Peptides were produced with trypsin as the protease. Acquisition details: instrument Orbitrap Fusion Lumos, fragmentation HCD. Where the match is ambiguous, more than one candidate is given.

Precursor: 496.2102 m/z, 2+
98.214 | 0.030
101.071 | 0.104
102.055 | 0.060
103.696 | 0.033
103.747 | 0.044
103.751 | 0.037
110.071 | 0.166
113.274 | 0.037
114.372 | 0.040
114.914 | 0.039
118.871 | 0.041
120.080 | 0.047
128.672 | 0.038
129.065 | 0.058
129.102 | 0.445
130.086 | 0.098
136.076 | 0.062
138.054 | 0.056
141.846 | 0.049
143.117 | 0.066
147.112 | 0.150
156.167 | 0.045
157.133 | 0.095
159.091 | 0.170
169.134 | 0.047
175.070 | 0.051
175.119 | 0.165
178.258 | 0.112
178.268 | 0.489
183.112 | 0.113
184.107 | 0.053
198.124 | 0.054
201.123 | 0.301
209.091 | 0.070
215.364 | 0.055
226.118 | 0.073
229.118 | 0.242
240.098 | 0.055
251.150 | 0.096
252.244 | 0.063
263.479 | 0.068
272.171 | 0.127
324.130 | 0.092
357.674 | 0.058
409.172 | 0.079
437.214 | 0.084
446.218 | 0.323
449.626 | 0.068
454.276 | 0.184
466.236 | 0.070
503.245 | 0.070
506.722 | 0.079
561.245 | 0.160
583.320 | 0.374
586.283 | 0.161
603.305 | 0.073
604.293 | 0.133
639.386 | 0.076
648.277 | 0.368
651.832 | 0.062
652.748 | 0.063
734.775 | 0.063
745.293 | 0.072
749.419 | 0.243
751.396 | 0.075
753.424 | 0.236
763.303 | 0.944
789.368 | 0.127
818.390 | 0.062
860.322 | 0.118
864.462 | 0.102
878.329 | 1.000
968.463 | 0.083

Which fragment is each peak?
175.119 y1; 272.171 y2; 446.218 y3; 561.245 y4; 648.277 y5; 763.303 y6; 878.329 y7; 229.118 b2; 745.293 y6-H2O; 860.322 y7-H2O; 201.123 a2

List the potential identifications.
1. LDDSDC[Propionamide]PR (prob. 90%)

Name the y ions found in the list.
y1, y2, y3, y4, y5, y6 and y7.

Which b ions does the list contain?
b2.